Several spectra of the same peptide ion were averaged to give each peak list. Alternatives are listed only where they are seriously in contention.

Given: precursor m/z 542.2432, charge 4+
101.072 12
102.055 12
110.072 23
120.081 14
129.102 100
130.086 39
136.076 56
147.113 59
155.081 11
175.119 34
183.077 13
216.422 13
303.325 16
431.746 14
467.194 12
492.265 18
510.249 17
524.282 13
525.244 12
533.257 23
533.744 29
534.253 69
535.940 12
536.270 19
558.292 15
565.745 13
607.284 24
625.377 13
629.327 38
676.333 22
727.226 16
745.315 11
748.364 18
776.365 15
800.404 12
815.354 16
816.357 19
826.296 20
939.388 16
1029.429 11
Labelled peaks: {"y1-H2O+": 129.102, "y1+": 147.113, "immonium Y": 136.076, "y1-NH3+": 130.086, "b6+": 629.327, "y5+": 607.284, "a7+": 748.364, "y4+": 492.265, "b7+": 776.365, "b5+": 558.292, "b2-H2O++": 120.081, "y10++": 565.745, "immonium Q": 101.072, "y9+": 1029.429}
Suggested sequence: KQSVDAM[+15.9949]LM[+15.9949]TGDSYDC[+57.0215]GKK 0.90
Modifications: oxidation on M7, oxidation on M9 and carbamidomethylation on C16
Molecular formula: C87H144N24O34S3
Calculated mass: 2164.9439 Da
Backbone bonds with an ion: 8 of 18
Protein match: UTP--glucose-1-phosphate uridylyltransferase (galF, P0AAB6)
Residues: 248-266

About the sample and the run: Origin (species): Escherichia coli. Dissociation method: HCD.